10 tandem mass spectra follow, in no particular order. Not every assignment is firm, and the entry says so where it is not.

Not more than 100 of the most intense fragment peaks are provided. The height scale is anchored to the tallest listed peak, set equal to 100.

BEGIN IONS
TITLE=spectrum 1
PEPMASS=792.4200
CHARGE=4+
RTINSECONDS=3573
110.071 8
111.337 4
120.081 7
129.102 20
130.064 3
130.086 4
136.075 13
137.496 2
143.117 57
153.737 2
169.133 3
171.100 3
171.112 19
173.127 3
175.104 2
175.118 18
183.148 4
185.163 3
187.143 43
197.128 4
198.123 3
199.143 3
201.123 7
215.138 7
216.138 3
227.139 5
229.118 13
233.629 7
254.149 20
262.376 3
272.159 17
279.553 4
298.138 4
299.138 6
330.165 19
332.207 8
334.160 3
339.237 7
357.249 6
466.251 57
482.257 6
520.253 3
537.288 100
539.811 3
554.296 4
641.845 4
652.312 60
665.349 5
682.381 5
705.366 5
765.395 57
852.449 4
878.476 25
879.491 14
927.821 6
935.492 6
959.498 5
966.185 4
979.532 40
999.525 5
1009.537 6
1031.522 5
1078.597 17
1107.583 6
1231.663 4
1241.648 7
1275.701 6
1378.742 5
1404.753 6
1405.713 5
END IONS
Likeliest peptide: GITIDISLWKFETSK(+43.01)YYVTIIDAPGHR
Estimated probability: 0.50
Close rivals: GITIDISLWK(+43.01)FETSKYYVTIIDAPGHR, probability 0.40
Positional isomers that this scan does not fully resolve.
Fragment assignments for the first candidate:
m/z 110.071: immonium H
m/z 120.081: immonium F
m/z 136.075: immonium Y
m/z 143.117: a2
m/z 171.112: b2
m/z 173.127: internal IS-CO
m/z 175.118: y1
m/z 187.143: internal IT-CO
m/z 197.128: internal IT-H2O
m/z 201.123: internal IS
m/z 215.138: internal IT
m/z 229.118: internal ID
m/z 233.629: y4++
m/z 254.149: b3-H2O
m/z 272.159: b3
m/z 330.165: internal TID
m/z 466.251: y4
m/z 482.257: b5-H2O
m/z 520.253: y5-NH3
m/z 537.288: y5
m/z 539.811: y10++
m/z 652.312: y6
m/z 682.381: b7-H2O
m/z 765.395: y7
m/z 878.476: y8
m/z 979.532: y9
m/z 999.525: y25+++
m/z 1078.597: y10
m/z 1241.648: y11

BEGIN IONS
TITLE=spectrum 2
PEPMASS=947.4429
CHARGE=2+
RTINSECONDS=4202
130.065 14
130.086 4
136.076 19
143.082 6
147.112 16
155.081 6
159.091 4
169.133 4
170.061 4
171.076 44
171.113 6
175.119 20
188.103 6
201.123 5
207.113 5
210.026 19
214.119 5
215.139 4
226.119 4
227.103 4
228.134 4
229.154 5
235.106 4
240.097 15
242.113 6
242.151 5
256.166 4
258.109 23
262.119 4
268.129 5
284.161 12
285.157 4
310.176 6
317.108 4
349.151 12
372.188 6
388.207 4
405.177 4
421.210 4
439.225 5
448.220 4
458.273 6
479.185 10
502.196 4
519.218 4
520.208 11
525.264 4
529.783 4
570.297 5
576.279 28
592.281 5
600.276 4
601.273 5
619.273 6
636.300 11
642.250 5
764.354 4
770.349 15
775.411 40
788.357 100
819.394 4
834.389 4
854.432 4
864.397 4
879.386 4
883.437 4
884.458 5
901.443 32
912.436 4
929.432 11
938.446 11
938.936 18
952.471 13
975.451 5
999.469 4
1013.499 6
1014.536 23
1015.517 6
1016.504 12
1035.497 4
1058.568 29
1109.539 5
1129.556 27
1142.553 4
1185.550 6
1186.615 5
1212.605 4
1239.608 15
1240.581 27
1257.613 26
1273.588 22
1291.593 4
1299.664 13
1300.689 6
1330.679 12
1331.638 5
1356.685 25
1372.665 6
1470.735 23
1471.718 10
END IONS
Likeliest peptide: STSFNVQDLLPDHEYK at M+1
Estimated probability: 0.90
PTMs: none | Chemical formula: C84H125N21O29 | Explained intensity: 54% | Residues whose order the peaks leave open: S1-F4, P11-D12
Fragment assignments:
m/z 130.086: y1-NH3
m/z 136.076: immonium Y
m/z 147.112: y1
m/z 171.076: b2-H2O
m/z 207.113: internal SF-CO
m/z 214.119: internal NV
m/z 228.134: internal VQ
m/z 235.106: internal SF
m/z 258.109: b3-H2O
m/z 262.119: internal FN
m/z 310.176: y2
m/z 349.151: internal SFN
m/z 405.177: b4-H2O
m/z 421.210: y3-H2O
m/z 439.225: y3
m/z 448.220: internal SFNV
m/z 519.218: b5-H2O
m/z 520.208: b5-NH3
m/z 576.279: y4
m/z 619.273: b6-NH3
m/z 636.300: b6
m/z 642.250: internal PDHEY
m/z 764.354: b7
m/z 770.349: y6-H2O
m/z 788.357: y6
m/z 879.386: b8
m/z 883.437: y7-H2O
m/z 901.443: y7
m/z 938.446: prec-NH3++
m/z 975.451: b9-NH3
m/z 1014.536: y8
m/z 1129.556: y9
m/z 1239.608: y10-H2O
m/z 1240.581: y10-NH3
m/z 1257.613: y10
m/z 1356.685: y11
m/z 1470.735: y12

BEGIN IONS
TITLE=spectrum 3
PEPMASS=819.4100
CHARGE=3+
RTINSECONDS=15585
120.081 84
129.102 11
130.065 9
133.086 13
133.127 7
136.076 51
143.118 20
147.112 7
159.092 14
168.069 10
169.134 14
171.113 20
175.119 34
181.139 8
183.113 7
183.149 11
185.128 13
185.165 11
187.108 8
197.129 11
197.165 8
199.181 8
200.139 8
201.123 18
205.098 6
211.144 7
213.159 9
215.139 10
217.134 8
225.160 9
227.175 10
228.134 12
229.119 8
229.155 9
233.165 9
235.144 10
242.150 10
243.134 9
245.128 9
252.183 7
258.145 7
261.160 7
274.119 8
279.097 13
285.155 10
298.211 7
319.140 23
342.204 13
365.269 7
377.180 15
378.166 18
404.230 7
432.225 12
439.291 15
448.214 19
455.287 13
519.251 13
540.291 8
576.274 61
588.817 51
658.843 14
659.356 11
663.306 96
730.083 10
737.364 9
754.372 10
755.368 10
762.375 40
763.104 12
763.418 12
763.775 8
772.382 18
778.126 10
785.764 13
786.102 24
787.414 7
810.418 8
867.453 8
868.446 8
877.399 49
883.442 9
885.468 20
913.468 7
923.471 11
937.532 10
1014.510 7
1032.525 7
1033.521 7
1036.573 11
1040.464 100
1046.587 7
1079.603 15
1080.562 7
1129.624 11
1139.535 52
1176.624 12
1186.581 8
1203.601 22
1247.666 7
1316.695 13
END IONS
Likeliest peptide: VASTENGIIFGNIVYDVSGAASDR at M+1
Estimated probability: 0.90
PTMs: none | Chemical formula: C106H167N29O38 | Explained intensity: 58% | Residues whose order the peaks leave open: V1-A2, T4-I8, F10-N12, S22-D23
Fragment assignments:
m/z 120.081: immonium F
m/z 136.076: immonium Y
m/z 143.118: a2
m/z 171.113: b2
m/z 175.119: y1
m/z 185.165: internal IV-CO
m/z 187.108: internal VS
m/z 199.181: internal II-CO
m/z 200.139: internal NI-CO
m/z 205.098: internal FG
m/z 213.159: internal IV
m/z 227.175: internal II
m/z 228.134: internal NI
m/z 233.165: internal IF-CO
m/z 258.145: b3
m/z 261.160: internal IF
m/z 279.097: internal YD
m/z 285.155: internal NGI
m/z 319.140: internal FGN
m/z 377.180: y3
m/z 378.166: internal VYD
m/z 432.225: internal IFGN
m/z 448.214: y4
m/z 519.251: y5
m/z 576.274: y6
m/z 663.306: y7
m/z 754.372: b8-H2O
m/z 762.375: y8
m/z 772.382: b8
m/z 867.453: b9-H2O
m/z 868.446: b9-NH3
m/z 877.399: y9
m/z 885.468: b9
m/z 1040.464: y10
m/z 1139.535: y11
m/z 1186.581: b12-NH3
m/z 1203.601: b12
m/z 1316.695: b13

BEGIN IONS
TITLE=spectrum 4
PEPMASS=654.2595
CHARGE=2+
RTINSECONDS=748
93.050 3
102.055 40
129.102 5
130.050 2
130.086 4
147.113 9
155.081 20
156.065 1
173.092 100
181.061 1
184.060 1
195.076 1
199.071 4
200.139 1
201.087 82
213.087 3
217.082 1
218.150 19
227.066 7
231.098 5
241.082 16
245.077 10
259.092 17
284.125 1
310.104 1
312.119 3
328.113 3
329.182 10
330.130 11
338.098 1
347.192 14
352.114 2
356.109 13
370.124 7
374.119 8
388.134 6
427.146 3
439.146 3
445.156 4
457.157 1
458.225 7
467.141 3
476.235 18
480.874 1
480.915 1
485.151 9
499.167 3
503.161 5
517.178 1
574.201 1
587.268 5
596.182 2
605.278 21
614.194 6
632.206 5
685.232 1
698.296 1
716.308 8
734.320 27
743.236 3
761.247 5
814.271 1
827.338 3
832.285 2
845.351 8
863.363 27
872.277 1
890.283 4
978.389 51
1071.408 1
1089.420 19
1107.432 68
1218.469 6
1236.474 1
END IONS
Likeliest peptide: AEEDEEEEEAK
Estimated probability: 0.99
PTMs: none | Chemical formula: C51H78N12O28 | Precursor mass error: -0.3 ppm | Explained intensity: 87% | Residues whose order the peaks leave open: none
Fragment assignments:
m/z 102.055: immonium E
m/z 129.102: y1-H2O
m/z 130.086: y1-NH3
m/z 147.113: y1
m/z 173.092: a2
m/z 200.139: y2-H2O
m/z 201.087: b2
m/z 217.082: internal ED-CO
m/z 218.150: y2
m/z 227.066: internal ED-H2O
m/z 231.098: internal EE-CO
m/z 241.082: internal EE-H2O
m/z 245.077: internal ED
m/z 259.092: internal EE
m/z 312.119: b3-H2O
m/z 329.182: y3-H2O
m/z 330.130: b3
m/z 347.192: y3
m/z 356.109: internal EED-H2O
m/z 370.124: internal EEE-H2O
m/z 374.119: internal EED
m/z 388.134: internal EEE
m/z 427.146: b4-H2O
m/z 445.156: b4
m/z 458.225: y4-H2O
m/z 476.235: y4
m/z 503.161: internal EEDE
m/z 517.178: internal EEEE
m/z 574.201: b5
m/z 587.268: y5-H2O
m/z 605.278: y5
m/z 685.232: b6-H2O
m/z 716.308: y6-H2O
m/z 734.320: y6
m/z 814.271: b7-H2O
m/z 832.285: b7
m/z 845.351: y7-H2O
m/z 863.363: y7
m/z 978.389: y8
m/z 1089.420: y9-H2O
m/z 1107.432: y9
m/z 1218.469: y10-H2O
m/z 1236.474: y10

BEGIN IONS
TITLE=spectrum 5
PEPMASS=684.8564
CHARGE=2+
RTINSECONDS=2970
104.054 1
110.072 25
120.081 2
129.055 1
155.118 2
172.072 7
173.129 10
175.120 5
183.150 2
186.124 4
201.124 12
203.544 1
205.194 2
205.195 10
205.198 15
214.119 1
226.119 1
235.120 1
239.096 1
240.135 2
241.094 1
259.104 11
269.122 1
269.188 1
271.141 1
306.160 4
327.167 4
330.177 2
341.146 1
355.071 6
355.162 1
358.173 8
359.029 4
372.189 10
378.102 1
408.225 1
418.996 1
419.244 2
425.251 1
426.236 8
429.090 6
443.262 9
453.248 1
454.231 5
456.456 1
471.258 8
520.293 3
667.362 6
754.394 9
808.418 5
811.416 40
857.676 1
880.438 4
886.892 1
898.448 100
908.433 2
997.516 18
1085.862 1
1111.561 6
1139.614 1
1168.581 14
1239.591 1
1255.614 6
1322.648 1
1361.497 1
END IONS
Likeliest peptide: LSGNVSGSFTLMR
Estimated probability: 0.99
PTMs: none | Chemical formula: C58H97N17O19S | Precursor mass error: +8.4 ppm | Explained intensity: 73% | Residues whose order the peaks leave open: none
Fragment assignments:
m/z 104.054: immonium M
m/z 120.081: immonium F
m/z 172.072: internal GN
m/z 173.129: a2
m/z 175.120: y1
m/z 186.124: internal NV-CO
m/z 201.124: b2
m/z 214.119: internal NV
m/z 240.135: b3-H2O
m/z 241.094: internal SGN-H2O
m/z 259.104: internal SGN
m/z 271.141: internal GNV
m/z 306.160: y2
m/z 355.162: b4-NH3
m/z 358.173: internal SGNV
m/z 372.189: b4
m/z 419.244: y3
m/z 443.262: a5
m/z 453.248: b5-H2O
m/z 454.231: b5-NH3
m/z 471.258: b5
m/z 520.293: y4
m/z 667.362: y5
m/z 754.394: y6
m/z 811.416: y7
m/z 880.438: y8-H2O
m/z 898.448: y8
m/z 997.516: y9
m/z 1111.561: y10
m/z 1168.581: y11
m/z 1255.614: y12

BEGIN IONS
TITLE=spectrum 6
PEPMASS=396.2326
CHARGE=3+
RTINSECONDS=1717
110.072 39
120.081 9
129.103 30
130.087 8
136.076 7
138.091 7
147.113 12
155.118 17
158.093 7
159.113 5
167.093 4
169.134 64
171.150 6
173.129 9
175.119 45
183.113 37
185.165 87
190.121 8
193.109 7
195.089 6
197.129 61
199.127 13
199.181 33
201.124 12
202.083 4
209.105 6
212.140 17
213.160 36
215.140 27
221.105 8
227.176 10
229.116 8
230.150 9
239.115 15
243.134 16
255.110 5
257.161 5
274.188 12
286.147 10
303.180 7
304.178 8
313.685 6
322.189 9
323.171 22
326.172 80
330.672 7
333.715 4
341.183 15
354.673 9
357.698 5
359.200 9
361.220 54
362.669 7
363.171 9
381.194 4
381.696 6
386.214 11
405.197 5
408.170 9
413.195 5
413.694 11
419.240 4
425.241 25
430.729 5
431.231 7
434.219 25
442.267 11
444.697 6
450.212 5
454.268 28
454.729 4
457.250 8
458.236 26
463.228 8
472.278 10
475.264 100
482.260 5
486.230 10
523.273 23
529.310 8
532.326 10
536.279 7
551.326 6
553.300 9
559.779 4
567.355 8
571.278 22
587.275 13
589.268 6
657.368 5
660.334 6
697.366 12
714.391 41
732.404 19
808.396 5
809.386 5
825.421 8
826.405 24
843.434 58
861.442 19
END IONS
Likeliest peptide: VLIEGSINSVR
Estimated probability: 0.99
PTMs: none | Chemical formula: C51H91N15O17 | Precursor mass error: +3.6 ppm | Explained intensity: 33% | Residues whose order the peaks leave open: V1-L2, G5-I7
Fragment assignments:
m/z 158.093: y1-NH3
m/z 175.119: y1
m/z 185.165: a2
m/z 213.160: b2
m/z 257.161: y2-NH3
m/z 274.188: y2
m/z 357.698: y7-H2O++
m/z 361.220: y3
m/z 431.231: y8++
m/z 457.250: y4-H2O
m/z 458.236: y4-NH3
m/z 475.264: y4
m/z 657.368: y6-H2O
m/z 714.391: y7-H2O
m/z 732.404: y7
m/z 843.434: y8-H2O
m/z 861.442: y8

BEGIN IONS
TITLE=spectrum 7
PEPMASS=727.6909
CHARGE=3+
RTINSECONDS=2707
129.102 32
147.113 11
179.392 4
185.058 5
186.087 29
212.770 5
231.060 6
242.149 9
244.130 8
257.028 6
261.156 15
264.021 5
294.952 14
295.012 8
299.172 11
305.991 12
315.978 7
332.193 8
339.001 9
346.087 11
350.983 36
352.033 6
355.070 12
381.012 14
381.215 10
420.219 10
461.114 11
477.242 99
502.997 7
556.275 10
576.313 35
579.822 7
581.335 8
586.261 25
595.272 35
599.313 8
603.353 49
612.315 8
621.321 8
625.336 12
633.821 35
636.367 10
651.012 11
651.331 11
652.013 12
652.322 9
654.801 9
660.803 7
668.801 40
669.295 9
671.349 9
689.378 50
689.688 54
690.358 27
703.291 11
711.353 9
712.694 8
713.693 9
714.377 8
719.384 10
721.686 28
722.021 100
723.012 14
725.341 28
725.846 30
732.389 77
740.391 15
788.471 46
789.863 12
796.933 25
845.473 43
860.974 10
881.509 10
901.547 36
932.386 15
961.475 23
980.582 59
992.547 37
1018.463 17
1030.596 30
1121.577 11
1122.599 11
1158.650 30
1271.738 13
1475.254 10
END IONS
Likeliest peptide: N(+0.98)DDDKLTEKEFIEGTLANK
Estimated probability: 0.99
PTMs: deamidation on N1 | Chemical formula: C93H149N23O37 | Precursor mass error: +1.1 ppm | Explained intensity: 42% | Residues whose order the peaks leave open: N1-D2, T7-E8, G14-L16
Fragment assignments:
m/z 129.102: y1-H2O
m/z 147.113: y1
m/z 231.060: b2
m/z 244.130: y2-NH3
m/z 261.156: y2
m/z 299.172: internal LAN
m/z 332.193: y3
m/z 346.087: b3
m/z 461.114: b4
m/z 586.261: b10-H2O++
m/z 595.272: b10++
m/z 603.353: y6
m/z 625.336: y11++
m/z 668.801: b11++
m/z 714.377: y7-H2O
m/z 721.686: prec-H2O+++
m/z 722.021: prec-NH3+++
m/z 725.341: b12++
m/z 725.846: b12++ iso1
m/z 732.389: y7
m/z 740.391: y13++
m/z 789.863: b13++
m/z 796.933: y14++
m/z 845.473: y8
m/z 860.974: y15++
m/z 932.386: b8
m/z 992.547: y9
m/z 1121.577: y10

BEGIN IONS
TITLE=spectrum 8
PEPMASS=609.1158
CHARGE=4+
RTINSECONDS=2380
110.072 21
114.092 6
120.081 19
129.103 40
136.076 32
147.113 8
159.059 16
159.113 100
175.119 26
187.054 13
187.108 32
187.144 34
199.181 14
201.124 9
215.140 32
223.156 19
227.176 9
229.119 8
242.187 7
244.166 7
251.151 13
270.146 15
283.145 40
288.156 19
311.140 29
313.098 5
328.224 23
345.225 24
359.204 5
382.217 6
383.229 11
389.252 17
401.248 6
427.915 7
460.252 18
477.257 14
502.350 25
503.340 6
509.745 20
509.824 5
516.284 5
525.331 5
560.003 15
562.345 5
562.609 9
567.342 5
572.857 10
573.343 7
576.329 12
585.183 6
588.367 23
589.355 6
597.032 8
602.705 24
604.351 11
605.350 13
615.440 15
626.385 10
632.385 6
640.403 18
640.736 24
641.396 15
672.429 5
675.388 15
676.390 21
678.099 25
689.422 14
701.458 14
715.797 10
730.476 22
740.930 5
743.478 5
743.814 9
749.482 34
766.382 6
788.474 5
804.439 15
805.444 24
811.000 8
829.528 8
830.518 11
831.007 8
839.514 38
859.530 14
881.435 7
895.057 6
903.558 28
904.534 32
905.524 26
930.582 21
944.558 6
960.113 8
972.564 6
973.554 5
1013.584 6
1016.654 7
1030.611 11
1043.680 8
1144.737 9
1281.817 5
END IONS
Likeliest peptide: SVTLLIKGPNKHTLTQIKDAVR at M+1
Estimated probability: 0.85
Close rivals: another sequence or form, probability 0.15
PTMs: none | Chemical formula: C108H190N32O31 | Explained intensity: 18% | Residues whose order the peaks leave open: S1-V2, L4-K11, H12-K18, A20-V21
Fragment assignments:
m/z 110.072: immonium H
m/z 159.113: a2
m/z 175.119: y1
m/z 187.108: b2
m/z 270.146: b3-H2O
m/z 288.156: b3
m/z 345.225: y3
m/z 383.229: b4-H2O
m/z 427.915: y11+++
m/z 460.252: y4

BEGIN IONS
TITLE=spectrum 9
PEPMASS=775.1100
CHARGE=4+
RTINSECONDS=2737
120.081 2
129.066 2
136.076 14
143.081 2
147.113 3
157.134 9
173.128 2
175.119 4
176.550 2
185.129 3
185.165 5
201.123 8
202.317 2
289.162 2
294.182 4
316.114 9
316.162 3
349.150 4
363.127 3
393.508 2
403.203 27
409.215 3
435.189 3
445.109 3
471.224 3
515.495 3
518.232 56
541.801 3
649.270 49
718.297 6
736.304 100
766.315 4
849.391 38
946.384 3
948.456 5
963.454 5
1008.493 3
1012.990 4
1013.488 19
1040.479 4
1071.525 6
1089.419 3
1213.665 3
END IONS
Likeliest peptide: (+43.01)-TLYDAELSQMQSHISDTSVVLSMDNNR
Estimated probability: 0.90
PTMs: carbamylation on the N-terminus | Chemical formula: C127H205N37O49S2 | Precursor mass error: -0.6 ppm | Explained intensity: 73% | Residues whose order the peaks leave open: T1-E6, S8-V19, V20-S22
Fragment assignments:
m/z 136.076: immonium Y
m/z 173.128: internal LS-CO
m/z 175.119: y1
m/z 201.123: internal LS
m/z 289.162: y2
m/z 316.114: internal DAE
m/z 403.203: y3
m/z 518.232: y4
m/z 649.270: y5
m/z 718.297: b6-H2O
m/z 736.304: b6
m/z 849.391: b7
m/z 948.456: y8

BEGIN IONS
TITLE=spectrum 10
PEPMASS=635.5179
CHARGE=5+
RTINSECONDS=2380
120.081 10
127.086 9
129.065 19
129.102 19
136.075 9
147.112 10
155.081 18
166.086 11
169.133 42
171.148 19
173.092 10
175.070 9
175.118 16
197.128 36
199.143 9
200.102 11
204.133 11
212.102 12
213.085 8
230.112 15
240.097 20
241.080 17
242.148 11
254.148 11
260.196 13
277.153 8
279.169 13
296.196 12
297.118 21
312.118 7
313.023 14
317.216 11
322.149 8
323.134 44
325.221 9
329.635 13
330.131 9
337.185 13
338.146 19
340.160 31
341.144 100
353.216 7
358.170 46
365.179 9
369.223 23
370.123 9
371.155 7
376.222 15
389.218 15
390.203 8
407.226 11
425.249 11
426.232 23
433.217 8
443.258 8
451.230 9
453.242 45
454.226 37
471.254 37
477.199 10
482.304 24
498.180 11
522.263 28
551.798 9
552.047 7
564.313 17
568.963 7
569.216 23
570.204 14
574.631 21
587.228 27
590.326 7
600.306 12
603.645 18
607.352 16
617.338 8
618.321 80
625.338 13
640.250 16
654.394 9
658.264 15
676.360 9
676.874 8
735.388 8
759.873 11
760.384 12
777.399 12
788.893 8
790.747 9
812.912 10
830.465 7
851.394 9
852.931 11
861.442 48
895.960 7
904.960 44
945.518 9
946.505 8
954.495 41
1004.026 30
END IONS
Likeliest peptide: QEEEAAQQGPVVVSPASDYKDKYSHLIGK
Estimated probability: 0.90
PTMs: none | Chemical formula: C139H217N37O48 | Precursor mass error: -4.6 ppm | Explained intensity: 31% | Residues whose order the peaks leave open: Q1-A5, Q7-V11, S17-D18, Y19-Y23, S24-L26
Fragment assignments:
m/z 129.102: y1-H2O
m/z 136.075: immonium Y
m/z 147.112: y1
m/z 204.133: y2
m/z 230.112: a2
m/z 240.097: b2-H2O
m/z 241.080: b2-NH3
m/z 254.148: internal GPV
m/z 296.196: internal PVV
m/z 312.118: internal EEA-H2O
m/z 317.216: y3
m/z 330.131: internal EEA
m/z 353.216: internal GPVV
m/z 370.123: b3-NH3
m/z 371.155: internal PASD
m/z 498.180: b4-H2O
m/z 569.216: b5-H2O
m/z 570.204: b5-NH3
m/z 574.631: y15+++
m/z 587.228: b5
m/z 603.645: y16+++
m/z 640.250: b6-H2O
m/z 654.394: y6
m/z 658.264: b6
m/z 676.360: y11++
m/z 777.399: y13++
m/z 812.912: y14++
m/z 852.931: y15-NH3++
m/z 861.442: y15++
m/z 895.960: y16-H2O++
m/z 904.960: y16++
m/z 954.495: y17++
m/z 1004.026: y18++

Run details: Sample source (organism): Homo sapiens. Cleavage enzyme: trypsin. Fragmentation type: HCD.